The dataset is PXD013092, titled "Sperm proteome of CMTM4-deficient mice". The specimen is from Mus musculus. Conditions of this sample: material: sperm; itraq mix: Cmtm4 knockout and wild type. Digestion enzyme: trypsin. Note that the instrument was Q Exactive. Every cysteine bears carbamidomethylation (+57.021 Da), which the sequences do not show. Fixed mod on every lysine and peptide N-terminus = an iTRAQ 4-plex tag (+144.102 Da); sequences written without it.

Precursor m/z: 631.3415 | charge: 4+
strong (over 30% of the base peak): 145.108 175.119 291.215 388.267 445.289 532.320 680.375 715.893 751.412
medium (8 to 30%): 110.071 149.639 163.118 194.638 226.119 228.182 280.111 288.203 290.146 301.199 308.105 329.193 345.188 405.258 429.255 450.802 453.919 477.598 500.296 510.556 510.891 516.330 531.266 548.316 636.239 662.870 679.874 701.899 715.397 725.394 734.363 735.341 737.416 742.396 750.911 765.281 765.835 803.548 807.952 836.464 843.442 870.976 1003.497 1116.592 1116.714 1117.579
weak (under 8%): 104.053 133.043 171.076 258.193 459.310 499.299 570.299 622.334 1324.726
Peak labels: immonium M 104.053; immonium C(cam) 133.043; cleaved tag 145.108; y2^2 194.638; y1 291.215; y2 388.267; y3 445.289; b4^2 450.802; b8^3 453.919; b9^3 477.598; y4 532.320; b8^2 680.375; b9^2 715.893; b10^2 751.412; b3 803.548; b11^2 807.952; b12^2 836.464; b13-18^2 870.976
Plausible peptides: {"KKNPPSCDAALGSTMSGPK": 0.99}
PTMs: only the fixed ones
Formula: C96[13C]12H184N28[15N]4O32S2
Monoisotopic mass: 2521.3480 Da
Precursor error: -4.4 ppm
Backbone bonds with an ion: 11 of 18
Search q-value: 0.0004
Order not fixed by the main ion series: K1-N3, P5-D8, S13-M15